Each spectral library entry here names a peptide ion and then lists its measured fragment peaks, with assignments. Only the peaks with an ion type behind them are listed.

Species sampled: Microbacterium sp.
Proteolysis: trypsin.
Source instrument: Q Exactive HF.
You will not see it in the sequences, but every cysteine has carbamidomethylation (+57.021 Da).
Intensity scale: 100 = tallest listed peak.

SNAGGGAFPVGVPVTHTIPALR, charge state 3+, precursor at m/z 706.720
158.093 / 4 (y1-17)
169.134 / 28 (int PV-28)
174.088 / 5 (a2)
175.119 / 10 (y1)
184.073 / 3 (b2-18)
185.056 / 12 (b2-17)
186.087 / 8 (int NA)
197.129 / 21 (int PV)
202.082 / 79 (b2)
217.134 / 6 (int FP-28)
239.113 / 2 (int TH)
243.109 / 13 (int NAG)
245.128 / 6 (int FP)
254.150 / 35 (int PVG)
256.093 / 5 (b3-17)
271.176 / 4 (y2-17)
273.119 / 18 (b3)
313.116 / 4 (b4-17)
330.141 / 2 (b4)
353.218 / 28 (int PVGV)
370.137 / 2 (b5-17)
401.218 / 2 (int FPVG)
427.158 / 8 (b6-17)
456.293 / 19 (y4)
497.211 / 4 (b7-18)
498.195 / 15 (b7-17)
515.219 / 2 (b7)
552.830 / 4 (y10^2)
569.378 / 8 (y5)
645.264 / 5 (b8-17)
670.424 / 9 (y6)
728.934 / 5 (y14^2)
807.477 / 11 (y7)
908.530 / 11 (y8)
1104.652 / 100 (y10)
1260.740 / 15 (y12)
1359.819 / 4 (y13)
1360.822 / 5 (y13 M+1)
1456.861 / 15 (y14)
1457.861 / 20 (y14 M+1)
Reliability: firm, 99%

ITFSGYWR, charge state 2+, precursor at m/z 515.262
86.097 / 100 (L/I immonium)
120.081 / 41 (F immonium)
136.076 / 6 (Y immonium)
175.119 / 23 (y1)
187.144 / 22 (a2)
215.139 / 16 (b2)
668.313 / 14 (y5)
815.381 / 29 (y6)
916.431 / 5 (y7)
Reliability: firm, 99%

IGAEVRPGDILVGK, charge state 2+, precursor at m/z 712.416
101.108 / 2 (K immonium)
129.102 / 35 (y1-18)
130.086 / 15 (y1-17)
147.113 / 28 (y1)
171.113 / 7 (b2)
186.123 / 22 (y2-18)
187.107 / 5 (y2-17)
204.134 / 100 (y2)
227.175 / 2 (int IL)
242.150 / 3 (b3)
258.108 / 3 (int GAE)
303.202 / 42 (y3)
371.190 / 4 (b4)
383.193 / 2 (int PGDI)
416.286 / 8 (y4)
448.236 / 2 (b9^2)
496.277 / 2 (int PGDIL)
504.774 / 4 (b10^2)
529.370 / 13 (y5)
561.317 / 1 (b11^2)
626.362 / 9 (b6)
655.875 / 2 (y13^2)
798.465 / 9 (y8)
895.463 / 50 (b9)
937.538 / 2 (y9-17)
954.568 / 3 (y9)
1008.545 / 43 (b10)
1053.632 / 5 (y10)
1093.634 / 15 (a11)
1121.630 / 59 (b11)
1192.704 / 27 (a12)
1220.698 / 44 (b12)
1249.719 / 1 (a13)
1253.713 / 2 (y12)
1277.720 / 19 (b13)
1310.741 / 5 (y13)
Reliability: firm, 99%

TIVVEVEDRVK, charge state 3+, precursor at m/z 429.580
102.055 / 3 (E immonium)
129.102 / 9 (y1-18)
130.086 / 6 (y1-17)
147.112 / 7 (y1)
187.144 / 100 (a2)
215.139 / 18 (b2)
328.186 / 7 (int VVE)
402.284 / 6 (y3)
517.308 / 5 (y4)
646.350 / 11 (y5)
745.422 / 23 (y6)
856.452 / 7 (y7-18)
874.467 / 24 (y7)
973.544 / 4 (y8)
Reliability: firm, 99%

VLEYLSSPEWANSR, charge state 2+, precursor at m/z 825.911
136.076 / 10 (Y immonium)
175.119 / 4 (y1)
185.165 / 43 (a2)
213.160 / 52 (b2)
243.132 / 13 (int LE)
249.160 / 7 (int YL-28)
262.151 / 4 (y2)
265.118 / 10 (int EY-28)
275.103 / 2 (int EY-18)
277.155 / 7 (int YL)
293.113 / 14 (int EY)
342.203 / 33 (b3)
376.193 / 3 (y3)
388.187 / 5 (int LEY-18)
406.197 / 22 (int LEY)
447.231 / 9 (y4)
477.271 / 7 (a4)
505.266 / 12 (b4)
519.282 / 6 (int LEYL)
590.355 / 3 (a5)
618.351 / 2 (b5)
633.311 / 15 (y5)
762.354 / 3 (y6)
842.378 / 3 (y7-17)
859.406 / 70 (y7)
946.438 / 39 (y8)
1015.450 / 4 (y9-18)
1033.470 / 100 (y9)
1146.555 / 42 (y10)
1309.616 / 28 (y11)
1420.643 / 4 (y12-18)
1438.664 / 18 (y12)
Reliability: firm, 99%